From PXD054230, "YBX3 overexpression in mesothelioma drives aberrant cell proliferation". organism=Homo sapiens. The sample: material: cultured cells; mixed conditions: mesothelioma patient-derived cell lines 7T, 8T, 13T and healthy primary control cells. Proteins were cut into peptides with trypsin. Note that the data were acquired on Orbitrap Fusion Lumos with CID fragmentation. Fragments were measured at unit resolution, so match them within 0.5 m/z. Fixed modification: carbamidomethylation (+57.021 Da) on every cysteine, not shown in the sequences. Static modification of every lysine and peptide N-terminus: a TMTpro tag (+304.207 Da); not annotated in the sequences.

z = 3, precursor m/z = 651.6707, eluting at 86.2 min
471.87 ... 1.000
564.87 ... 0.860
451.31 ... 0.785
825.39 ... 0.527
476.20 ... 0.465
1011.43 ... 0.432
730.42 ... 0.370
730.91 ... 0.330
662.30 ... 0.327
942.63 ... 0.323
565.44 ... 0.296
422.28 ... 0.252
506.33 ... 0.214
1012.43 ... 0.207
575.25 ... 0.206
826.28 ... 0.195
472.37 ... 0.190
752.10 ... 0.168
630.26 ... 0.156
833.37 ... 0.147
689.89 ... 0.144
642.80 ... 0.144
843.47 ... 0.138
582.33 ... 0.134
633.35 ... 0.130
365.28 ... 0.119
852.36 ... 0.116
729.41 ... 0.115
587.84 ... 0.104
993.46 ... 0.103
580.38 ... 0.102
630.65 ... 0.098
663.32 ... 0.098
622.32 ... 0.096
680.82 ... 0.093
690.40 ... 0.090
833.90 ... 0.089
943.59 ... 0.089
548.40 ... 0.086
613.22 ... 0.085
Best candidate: DPIVNVWYSVN[Deamidated]GER
Posterior probability: 95%
Molecular formula: C82[13C]7H134N20[15N]2O27
Precursor mass error: -3.2 ppm
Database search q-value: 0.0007
From protein: Eukaryotic translation initiation factor 3 subunit I (EIF3I, Q13347)
Protein positions: 31-44
Organism: Homo sapiens
Assigned peaks: b6(2+) at 471.87, b7(2+) at 564.87, y7 or b12(2+) at 825.39, y4 at 476.20, y8 at 1011.43, b10-H2O(2+) at 730.42, y6 at 662.30, b6 at 942.63, y8(2+) at 506.33, y8 isotope at 1012.43, y5 at 575.25, b3 at 630.26, b9(2+) at 689.89, b5 at 843.47, b4 at 729.41, y8-H2O at 993.46, y6 isotope at 663.32, b9-H2O(2+) at 680.82, b6 isotope at 943.59